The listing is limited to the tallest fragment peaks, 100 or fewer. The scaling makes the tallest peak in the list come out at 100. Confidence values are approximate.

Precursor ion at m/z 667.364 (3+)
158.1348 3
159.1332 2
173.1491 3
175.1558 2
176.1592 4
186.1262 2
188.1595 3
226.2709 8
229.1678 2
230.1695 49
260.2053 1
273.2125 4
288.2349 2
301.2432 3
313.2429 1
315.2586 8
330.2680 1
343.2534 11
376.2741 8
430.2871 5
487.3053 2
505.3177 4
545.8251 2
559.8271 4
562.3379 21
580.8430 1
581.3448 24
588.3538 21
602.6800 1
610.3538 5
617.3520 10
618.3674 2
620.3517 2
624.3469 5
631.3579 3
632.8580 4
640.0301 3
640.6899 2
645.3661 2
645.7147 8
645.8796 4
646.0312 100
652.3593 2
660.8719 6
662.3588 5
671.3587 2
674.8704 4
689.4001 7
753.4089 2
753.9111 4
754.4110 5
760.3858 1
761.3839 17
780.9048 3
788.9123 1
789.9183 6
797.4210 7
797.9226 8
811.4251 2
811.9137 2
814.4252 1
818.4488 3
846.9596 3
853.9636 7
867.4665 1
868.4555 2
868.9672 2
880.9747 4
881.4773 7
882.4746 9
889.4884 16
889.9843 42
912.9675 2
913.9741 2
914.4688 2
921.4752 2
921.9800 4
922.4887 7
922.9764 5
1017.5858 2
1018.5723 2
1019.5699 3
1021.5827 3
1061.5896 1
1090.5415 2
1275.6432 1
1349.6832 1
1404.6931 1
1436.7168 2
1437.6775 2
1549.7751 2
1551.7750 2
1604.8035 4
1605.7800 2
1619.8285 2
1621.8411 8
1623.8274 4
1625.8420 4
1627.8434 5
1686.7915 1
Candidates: {"(+229.16)-LSSEDK(+229.16)ETM(+15.99)EK(+229.16)": "good"}
Formula: C76[13C]12H149N16[15N]3O30S | Backbone bonds with an ion: 8 of 10 | From protein: Endoplasmic reticulum chaperone BiP (HSPA5, P11021) | Organism: Homo sapiens | Stretches of unproven order: S3-D5
Fragment matches:
- 376.2741: y1
- 505.3177: y2
- 652.3593: y3
- 753.4089: y4
- 620.3517: y6(2+)
- 343.2534: b1
- 430.2871: b2
- 761.3839: b5
- 559.8271: b6(2+)
- 624.3469: b7(2+)
- 674.8704: b8(2+)
- 487.3053: y2-H2O
- 588.3538: y3-CH4SO
- 689.4001: y4-CH4SO
- 818.4488: y5-CH4SO
- 315.2586: a1
- 646.0312: p-CH4SO(3+)
- 230.1695: cleaved tag

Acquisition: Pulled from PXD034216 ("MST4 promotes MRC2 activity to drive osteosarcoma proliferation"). Sample origin: Homo sapiens. Recorded for this sample: strain: SaOS-2; material: osteosarcoma cells; tmt mix: MST4 overexpression and empty vector control, three replicates each. Proteolysis: trypsin. Acquisition details: instrument Orbitrap Fusion, fragmentation HCD.